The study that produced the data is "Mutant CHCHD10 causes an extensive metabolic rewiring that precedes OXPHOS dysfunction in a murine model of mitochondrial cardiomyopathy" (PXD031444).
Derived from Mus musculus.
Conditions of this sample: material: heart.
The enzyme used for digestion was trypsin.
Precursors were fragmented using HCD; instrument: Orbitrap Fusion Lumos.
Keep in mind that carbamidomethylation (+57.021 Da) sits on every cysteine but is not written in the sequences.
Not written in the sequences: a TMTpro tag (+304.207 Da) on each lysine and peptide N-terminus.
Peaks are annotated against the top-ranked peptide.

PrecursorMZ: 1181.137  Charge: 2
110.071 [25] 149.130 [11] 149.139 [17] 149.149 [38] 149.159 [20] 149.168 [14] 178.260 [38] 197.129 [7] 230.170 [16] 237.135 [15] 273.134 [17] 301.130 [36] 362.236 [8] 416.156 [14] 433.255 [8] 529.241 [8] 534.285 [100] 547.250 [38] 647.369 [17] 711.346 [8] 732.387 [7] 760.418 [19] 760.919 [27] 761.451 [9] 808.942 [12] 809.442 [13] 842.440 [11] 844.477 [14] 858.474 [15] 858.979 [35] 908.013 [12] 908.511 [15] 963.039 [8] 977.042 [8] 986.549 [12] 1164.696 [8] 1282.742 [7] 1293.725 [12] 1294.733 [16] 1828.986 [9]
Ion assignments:
110.07,immonium H
362.24,b_1
416.16,int(HYD)
433.26,int(PVVH)
529.24,y_4-H2O
534.29,b_3
547.25,y_4
711.35,int(PVVHYD)
732.39,b_5
760.42,b_9^2
760.92,b_9^2+i
808.94,b_10^2
809.44,b_10^2+i
842.44,y_7
858.47,b_11^2
908.01,b_12^2
908.51,b_12^2+i
986.55,int(PTKEPE)
1164.70,b_6
1293.73,b_7
1294.73,b_7+i
Suggested sequence: GGDPTKEPEPVVHYDI (99%)
Formula: C94[13C]14H167N21[15N]4O33
Calculated monoisotopic mass: 2360.2509 Da
Intensity explained: 54%
Residues the ladder does not order: G2-D3, P4-T5, P8-E9, H13-I16